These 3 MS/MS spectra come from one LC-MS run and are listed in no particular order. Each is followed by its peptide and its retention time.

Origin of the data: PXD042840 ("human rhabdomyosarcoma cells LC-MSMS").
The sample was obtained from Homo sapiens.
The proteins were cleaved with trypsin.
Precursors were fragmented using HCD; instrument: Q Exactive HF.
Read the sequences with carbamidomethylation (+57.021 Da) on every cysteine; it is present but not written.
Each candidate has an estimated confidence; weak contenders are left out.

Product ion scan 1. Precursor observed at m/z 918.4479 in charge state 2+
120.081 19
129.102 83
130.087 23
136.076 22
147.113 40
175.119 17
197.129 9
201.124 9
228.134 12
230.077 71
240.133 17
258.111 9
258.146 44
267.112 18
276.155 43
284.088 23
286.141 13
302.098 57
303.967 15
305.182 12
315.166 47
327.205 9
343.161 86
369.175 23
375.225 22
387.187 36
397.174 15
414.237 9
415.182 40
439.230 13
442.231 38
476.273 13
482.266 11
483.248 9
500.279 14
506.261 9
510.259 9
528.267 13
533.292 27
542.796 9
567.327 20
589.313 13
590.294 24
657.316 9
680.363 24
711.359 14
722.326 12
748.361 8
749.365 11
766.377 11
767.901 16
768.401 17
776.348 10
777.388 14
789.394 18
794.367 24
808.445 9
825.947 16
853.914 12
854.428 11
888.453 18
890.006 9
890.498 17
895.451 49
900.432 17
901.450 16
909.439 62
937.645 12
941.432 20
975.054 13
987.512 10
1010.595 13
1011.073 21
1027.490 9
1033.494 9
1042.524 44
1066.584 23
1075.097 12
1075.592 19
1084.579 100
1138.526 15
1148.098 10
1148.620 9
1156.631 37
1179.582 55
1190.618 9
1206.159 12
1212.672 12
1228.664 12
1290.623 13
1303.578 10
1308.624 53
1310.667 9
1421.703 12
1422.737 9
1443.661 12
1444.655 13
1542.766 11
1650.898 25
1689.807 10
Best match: EGDLIEHFSQFGTVEK
Certainty: high
Alternative assignments: n/a
Fragment ions:
y1-H2O: 129.10
precursor-H2O^2+: 909.44
b3: 302.10
y10: 1179.58
y11: 1308.62
y8: 895.45
y9: 1042.52
y2-H2O: 258.15
y2: 276.16
y1: 147.11
b4: 415.18
a4: 387.19
y5: 533.29
b7: 794.37
y10^2+: 590.29
y6: 680.36
y1-NH3: 130.09
b3-H2O: 284.09
y3: 375.23
b8: 941.43
immonium F: 120.08
y13^2+ M+1: 768.40
y13^2+: 767.90
b4-H2O: 397.17
b10-H2O: 1138.53
y12^2+: 711.36
b5: 528.27
y11-H2O: 1290.62
internal-GDL: 286.14
b13-NH3: 1444.66
y8-H2O^2+: 439.23
y4: 476.27
b13-H2O: 1443.66
b13-H2O^2+: 722.33
y15^2+: 853.91
y12: 1421.70
a7: 766.38
b11: 1303.58
b7-H2O: 776.35
b5-H2O: 510.26
b6: 657.32
internal-TV: 201.12
RT (min): 59.5

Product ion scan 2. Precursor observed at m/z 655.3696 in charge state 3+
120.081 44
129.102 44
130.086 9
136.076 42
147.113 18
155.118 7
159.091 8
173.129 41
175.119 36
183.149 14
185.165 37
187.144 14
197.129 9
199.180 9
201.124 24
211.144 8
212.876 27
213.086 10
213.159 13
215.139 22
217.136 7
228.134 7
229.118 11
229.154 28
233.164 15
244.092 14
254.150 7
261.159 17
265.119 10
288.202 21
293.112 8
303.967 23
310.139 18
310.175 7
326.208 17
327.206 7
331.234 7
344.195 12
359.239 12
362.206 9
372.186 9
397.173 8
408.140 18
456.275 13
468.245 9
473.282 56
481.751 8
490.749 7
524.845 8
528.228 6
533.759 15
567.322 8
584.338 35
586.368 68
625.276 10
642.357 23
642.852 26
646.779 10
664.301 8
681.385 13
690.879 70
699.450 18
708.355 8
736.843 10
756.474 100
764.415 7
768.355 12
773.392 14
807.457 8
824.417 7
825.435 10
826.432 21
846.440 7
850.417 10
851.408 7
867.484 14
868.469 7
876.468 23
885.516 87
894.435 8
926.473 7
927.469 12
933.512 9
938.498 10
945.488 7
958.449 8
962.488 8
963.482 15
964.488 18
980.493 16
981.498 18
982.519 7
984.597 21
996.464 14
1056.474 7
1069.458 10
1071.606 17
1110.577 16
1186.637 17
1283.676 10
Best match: VLKDQPPN(deam)SVEGLLNALR
Certainty: high
Alternative assignments: n/a
Fragment ions:
y7: 756.47
y8: 885.52
y13^2+: 690.88
y5: 586.37
y4: 473.28
a2: 185.17
y1: 175.12
b5: 584.34
internal-VE-CO: 201.12
y12^2+: 642.36
y16^2+: 876.47
y9: 984.60
y2: 288.20
internal-PPN(deam): 310.14
b9 M+1: 981.50
y6: 699.45
y11: 1186.64
y10: 1071.61
b9: 980.49
b9-NH3: 963.48
internal-DQ: 244.09
b4: 456.28
b6: 681.39
b2: 213.16
y3: 359.24
internal-VE: 229.12
y12: 1283.68
internal-PN(deam): 213.09
internal-KDQ: 372.19
b9-H2O: 962.49
b9-H2O^2+: 481.75
b5-NH3: 567.32
internal-PPN(deam)S: 397.17
internal-LN: 228.13
b9^2+: 490.75
internal-PN(deam)SVE: 528.23
RT (min): 63.9

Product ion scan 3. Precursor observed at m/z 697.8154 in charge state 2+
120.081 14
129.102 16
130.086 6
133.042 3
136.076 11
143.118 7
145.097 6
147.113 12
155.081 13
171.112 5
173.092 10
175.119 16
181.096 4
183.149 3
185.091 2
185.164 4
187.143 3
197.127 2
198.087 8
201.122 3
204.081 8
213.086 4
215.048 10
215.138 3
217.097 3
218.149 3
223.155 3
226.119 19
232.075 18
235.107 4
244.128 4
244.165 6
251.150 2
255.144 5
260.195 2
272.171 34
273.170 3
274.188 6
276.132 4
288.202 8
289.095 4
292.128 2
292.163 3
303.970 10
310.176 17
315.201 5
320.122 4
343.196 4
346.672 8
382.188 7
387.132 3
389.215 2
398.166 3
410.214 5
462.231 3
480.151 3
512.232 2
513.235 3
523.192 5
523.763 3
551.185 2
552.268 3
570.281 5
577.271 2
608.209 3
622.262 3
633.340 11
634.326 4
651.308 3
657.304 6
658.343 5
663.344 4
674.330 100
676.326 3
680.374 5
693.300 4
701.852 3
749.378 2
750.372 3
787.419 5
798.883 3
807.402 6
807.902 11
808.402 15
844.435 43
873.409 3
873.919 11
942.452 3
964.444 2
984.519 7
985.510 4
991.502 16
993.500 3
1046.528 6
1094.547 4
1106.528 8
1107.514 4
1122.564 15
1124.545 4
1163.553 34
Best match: ACGN(deam)FGIPCELR
Certainty: high
Alternative assignments: n/a
Fragment ions:
y5: 674.33
y7: 844.44
y10: 1163.55
b2: 232.08
y1: 175.12
y8: 991.50
immonium F: 120.08
y2: 288.20
a2: 204.08
y9: 1106.53
y5-NH3: 657.30
y6: 787.42
a5: 523.19
b3: 289.10
internal-GN(deam)F: 320.12
b6: 608.21
internal-PCE: 387.13
internal-CGN(deam)F: 480.15
immonium C(cam): 133.04
y4: 577.27
b5: 551.19
RT (min): 49.3